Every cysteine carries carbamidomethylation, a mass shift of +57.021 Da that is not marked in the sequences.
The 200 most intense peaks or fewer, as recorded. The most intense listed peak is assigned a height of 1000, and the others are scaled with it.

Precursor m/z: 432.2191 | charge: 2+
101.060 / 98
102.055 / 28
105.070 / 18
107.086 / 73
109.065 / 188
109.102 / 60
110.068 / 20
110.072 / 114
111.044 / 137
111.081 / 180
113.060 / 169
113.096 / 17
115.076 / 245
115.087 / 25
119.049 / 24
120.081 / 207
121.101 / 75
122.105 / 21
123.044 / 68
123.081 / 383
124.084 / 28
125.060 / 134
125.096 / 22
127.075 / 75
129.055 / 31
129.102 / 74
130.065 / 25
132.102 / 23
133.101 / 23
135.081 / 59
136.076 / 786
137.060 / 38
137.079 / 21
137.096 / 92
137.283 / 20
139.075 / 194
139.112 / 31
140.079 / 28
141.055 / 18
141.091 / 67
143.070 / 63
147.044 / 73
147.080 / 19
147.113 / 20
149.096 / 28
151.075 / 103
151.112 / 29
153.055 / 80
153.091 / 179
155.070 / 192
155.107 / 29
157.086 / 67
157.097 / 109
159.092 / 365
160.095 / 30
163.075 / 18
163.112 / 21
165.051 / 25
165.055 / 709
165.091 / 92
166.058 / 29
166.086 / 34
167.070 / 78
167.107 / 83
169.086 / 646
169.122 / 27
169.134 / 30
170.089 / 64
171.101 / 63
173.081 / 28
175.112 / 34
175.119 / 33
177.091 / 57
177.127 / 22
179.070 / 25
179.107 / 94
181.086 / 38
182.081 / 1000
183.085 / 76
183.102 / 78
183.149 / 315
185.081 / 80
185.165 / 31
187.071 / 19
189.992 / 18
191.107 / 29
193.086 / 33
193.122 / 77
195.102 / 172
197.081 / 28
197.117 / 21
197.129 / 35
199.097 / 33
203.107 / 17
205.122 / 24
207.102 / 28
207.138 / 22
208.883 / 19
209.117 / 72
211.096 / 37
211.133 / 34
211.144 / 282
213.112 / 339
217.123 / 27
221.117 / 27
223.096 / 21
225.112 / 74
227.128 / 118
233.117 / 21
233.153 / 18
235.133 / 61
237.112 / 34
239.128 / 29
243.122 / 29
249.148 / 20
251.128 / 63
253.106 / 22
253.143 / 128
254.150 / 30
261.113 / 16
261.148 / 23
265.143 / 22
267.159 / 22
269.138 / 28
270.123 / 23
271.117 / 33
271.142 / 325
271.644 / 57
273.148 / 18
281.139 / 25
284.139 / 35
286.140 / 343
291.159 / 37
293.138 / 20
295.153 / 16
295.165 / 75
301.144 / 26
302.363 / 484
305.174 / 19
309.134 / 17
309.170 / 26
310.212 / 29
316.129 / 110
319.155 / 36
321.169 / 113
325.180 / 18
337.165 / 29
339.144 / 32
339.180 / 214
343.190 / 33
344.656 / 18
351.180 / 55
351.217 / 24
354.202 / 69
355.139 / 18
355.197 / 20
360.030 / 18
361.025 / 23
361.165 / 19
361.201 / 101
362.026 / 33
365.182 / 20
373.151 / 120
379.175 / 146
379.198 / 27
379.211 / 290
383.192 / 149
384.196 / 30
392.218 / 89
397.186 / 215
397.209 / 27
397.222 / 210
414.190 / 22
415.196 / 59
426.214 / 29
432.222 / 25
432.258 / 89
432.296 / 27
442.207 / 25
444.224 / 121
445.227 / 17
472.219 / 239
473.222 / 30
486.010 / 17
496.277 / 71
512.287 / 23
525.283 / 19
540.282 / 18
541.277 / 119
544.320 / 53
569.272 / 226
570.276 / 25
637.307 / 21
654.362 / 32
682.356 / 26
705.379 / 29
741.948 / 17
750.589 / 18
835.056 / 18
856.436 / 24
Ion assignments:
  182.081 y1 +Y
  295.165 y2 +L
  392.218 y3 +P
  157.097 b2 +VG
  286.140 b3 +E
  472.219 b4 +W
  569.272 b5 +P
  682.356 b6 +L
  129.102 a2
  444.224 a4
  541.277 a5
  654.362 a6
  355.139 GEW-H2O internal
  373.151 GEW internal
  397.222 WPL internal
  102.055 imm. E
  136.076 imm. Y
  159.092 imm. W
  137.079 imm. Y 13C
  160.095 imm. W 13C
  183.085 y1 13C
  445.227 a4 13C
  473.222 b4 13C
  570.276 b5 13C
Top candidate: VGEWPLY
Confidence: 90%
Other possibilities: nothing close
Modified residues: none
Elemental formula: C43H58N8O11
Calculated mass: 862.4225 Da
Precursor error: +1.3 ppm
Matched intensity: 25%
Bond coverage: 5 of 6
Measured neutral mass: 862.424 Da
Specificity: one end was not made by the enzyme

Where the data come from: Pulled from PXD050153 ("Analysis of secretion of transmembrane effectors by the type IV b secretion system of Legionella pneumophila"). The sample derives from Legionella pneumophila. The proteins underwent trypsin digestion. These are HCD spectra acquired on Q Exactive.